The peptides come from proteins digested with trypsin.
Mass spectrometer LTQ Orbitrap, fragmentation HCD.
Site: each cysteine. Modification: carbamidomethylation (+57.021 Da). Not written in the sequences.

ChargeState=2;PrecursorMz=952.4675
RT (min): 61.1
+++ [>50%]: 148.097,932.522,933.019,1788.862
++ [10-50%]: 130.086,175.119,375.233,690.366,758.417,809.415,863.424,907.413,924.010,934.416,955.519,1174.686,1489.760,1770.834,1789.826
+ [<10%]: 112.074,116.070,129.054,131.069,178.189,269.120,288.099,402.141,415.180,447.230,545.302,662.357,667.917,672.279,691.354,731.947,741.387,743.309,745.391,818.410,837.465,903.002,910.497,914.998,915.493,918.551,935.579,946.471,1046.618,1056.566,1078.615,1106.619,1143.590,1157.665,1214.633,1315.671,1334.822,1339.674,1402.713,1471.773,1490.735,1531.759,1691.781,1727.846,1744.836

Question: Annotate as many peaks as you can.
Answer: [(175.119, "y1 +R"), (545.302, "y4 +QIE"), (745.391, "y6 +AE"), (955.519, "y8 +PI"), (1056.566, "y9 +T"), (1143.590, "y10 +S"), (1214.633, "y11 +A"), (1315.671, "y12 +T"), (1402.713, "y13 +S"), (1489.760, "y14 +S"), (1691.781, "y16 +SD"), (1788.862, "y17 +P"), (116.070, "b1 +[+28.0313]-S"), (415.180, "b4 +PSD"), (1770.834, "y17-H2O"), (672.279, "b7-H2O"), (743.309, "b8-H2O")]

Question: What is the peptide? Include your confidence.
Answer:
  [+28.0313]-SPSDSSTASTPIAEQIER (90%)

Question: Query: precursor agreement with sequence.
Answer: Theory gives m/z 952.4658; the error is then +1.8 ppm.